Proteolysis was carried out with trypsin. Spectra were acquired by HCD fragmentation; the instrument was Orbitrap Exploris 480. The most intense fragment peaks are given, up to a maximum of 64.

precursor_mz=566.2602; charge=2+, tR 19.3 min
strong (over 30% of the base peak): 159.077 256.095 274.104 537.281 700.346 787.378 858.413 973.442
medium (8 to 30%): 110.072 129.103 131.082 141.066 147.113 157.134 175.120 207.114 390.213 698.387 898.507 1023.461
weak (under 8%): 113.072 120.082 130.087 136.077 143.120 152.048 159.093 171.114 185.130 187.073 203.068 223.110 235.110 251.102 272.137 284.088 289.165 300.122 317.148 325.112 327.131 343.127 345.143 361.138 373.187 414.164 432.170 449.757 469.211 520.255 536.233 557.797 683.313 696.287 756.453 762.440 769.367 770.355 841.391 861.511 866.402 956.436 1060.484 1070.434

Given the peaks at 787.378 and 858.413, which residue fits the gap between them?
The interval measures 71.035 and matches alanine (A), residue mass 71.037.

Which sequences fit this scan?
ASDASYFTNR
How sure: 99%

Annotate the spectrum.
120.082 imm F, 131.082 a2, 136.077 imm Y, 141.066 b2-H2O, 159.077 b2, 175.120 y1, 187.073 int(DA), 203.068 int(SD), 223.110 int(SY-CO), 251.102 int(SY), 256.095 b3-H2O, 272.137 y2-NH3, 274.104 b3, 289.165 y2, 317.148 a4, 327.131 b4-H2O, 345.143 b4, 361.138 int(SDAS), 373.187 y3-NH3, 390.213 y3, 414.164 b5-H2O, 432.170 b5, 469.211 int(ASYF), 520.255 y4-NH3, 537.281 y4, 683.313 y5-NH3, 700.346 y5, 769.367 y6-H2O, 770.355 y6-NH3, 787.378 y6, 841.391 y7-NH3, 858.413 y7, 973.442 y8, 1060.484 y9